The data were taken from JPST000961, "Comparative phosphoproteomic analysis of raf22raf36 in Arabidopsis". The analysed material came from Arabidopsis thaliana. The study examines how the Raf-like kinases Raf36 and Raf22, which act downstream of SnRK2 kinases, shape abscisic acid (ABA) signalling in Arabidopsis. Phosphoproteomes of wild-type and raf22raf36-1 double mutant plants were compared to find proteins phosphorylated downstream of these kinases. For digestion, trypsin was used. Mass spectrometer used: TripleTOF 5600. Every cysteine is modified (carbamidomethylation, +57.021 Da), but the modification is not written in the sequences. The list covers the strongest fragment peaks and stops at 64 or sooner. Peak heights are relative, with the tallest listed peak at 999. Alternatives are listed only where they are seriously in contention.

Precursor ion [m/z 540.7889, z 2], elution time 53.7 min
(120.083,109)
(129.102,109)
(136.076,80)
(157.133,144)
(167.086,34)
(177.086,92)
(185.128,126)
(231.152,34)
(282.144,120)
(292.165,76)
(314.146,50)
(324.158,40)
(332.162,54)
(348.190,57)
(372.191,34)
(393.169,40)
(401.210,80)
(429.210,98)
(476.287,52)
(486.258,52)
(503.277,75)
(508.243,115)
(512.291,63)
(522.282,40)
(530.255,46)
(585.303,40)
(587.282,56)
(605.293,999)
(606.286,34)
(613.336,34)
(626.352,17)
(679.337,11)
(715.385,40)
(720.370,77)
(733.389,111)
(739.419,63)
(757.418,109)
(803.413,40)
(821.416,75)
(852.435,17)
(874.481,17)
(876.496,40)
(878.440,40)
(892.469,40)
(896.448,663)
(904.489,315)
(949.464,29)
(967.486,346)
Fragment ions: y2 177.086 | y3 324.158 | y5 508.243 | y6 605.293 | y7 733.389 | y8 896.448 | y9 967.486 | b2 185.128 | b3 348.190 | b4 476.287 | b7 757.418 | b8 904.489 | b9^2+ 503.277 | y4-H2O 393.169 | y6-H2O 587.282 | y7-H2O 715.385 | y8-H2O 878.440 | y9-H2O 949.464 | b7-H2O 739.419 | a2 157.133 | a8 876.496 | internal PPS 282.144 | internal YK 292.165 | internal PSF-H2O 314.146 | internal PSF 332.162 | internal PPSF 429.210 | immonium F 120.083 | immonium Y 136.076
First choice: IAYKPPSFTG
Est. probability: 0.99
Calculated mass: 1079.5651 Da
Mass error: -1.8 ppm
Taxon: Arabidopsis thaliana
Neutral mass: 1079.563 Da
Cleavage: one end was not made by the enzyme